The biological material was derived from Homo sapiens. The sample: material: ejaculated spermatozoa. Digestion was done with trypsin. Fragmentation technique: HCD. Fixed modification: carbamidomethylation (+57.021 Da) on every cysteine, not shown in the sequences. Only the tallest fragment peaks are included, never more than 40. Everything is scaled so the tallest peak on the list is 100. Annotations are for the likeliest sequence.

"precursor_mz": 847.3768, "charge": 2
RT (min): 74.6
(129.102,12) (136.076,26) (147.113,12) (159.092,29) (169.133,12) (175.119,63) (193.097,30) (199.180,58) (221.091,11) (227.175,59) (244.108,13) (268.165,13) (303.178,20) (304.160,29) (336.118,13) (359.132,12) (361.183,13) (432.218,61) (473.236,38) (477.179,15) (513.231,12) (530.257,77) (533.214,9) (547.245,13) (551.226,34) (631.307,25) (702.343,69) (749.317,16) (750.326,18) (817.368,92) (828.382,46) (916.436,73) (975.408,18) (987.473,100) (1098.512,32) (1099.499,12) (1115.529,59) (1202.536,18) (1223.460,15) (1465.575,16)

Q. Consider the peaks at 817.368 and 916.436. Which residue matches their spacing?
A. The gap is 99.068, which matches valine (V), residue mass 99.068.

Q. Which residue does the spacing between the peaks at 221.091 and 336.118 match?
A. A residue mass of 115.027, that of aspartate (D), matches the observed gap of 115.027.

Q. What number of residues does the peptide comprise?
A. 15 residues.

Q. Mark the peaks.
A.
| m/z | ion |
|---|---|
| 175.119 | y1 |
| 304.160 | y2 |
| 530.257 | y4 |
| 631.307 | y5 |
| 702.343 | y6 |
| 817.368 | y7 |
| 916.436 | y8 |
| 987.473 | y9 |
| 1115.529 | y10 |
| 221.091 | b2 |
| 336.118 | b3 |
| 513.231 | y4-17 |
| 1098.512 | y10-17 |
| 193.097 | a2 |
| 244.108 | int. GW |
| 359.132 | int. DGW |
| 136.076 | immonium Y |
| 159.092 | immonium W |

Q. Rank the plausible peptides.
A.
1) GYDGWQAVDATPQ[Deamidated]ER (99%)

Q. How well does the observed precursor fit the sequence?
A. Referenced to the computed m/z of 847.3763, the error is +0.6 ppm.

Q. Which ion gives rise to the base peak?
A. The ion y9 accounts for m/z 987.473: the last 9 residues (AVDATPQER), charge 1+.

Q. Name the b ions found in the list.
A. b2 and b3.

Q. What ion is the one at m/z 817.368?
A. m/z 817.368 = y7; the last 7 residues (DATPQER), charge 1+.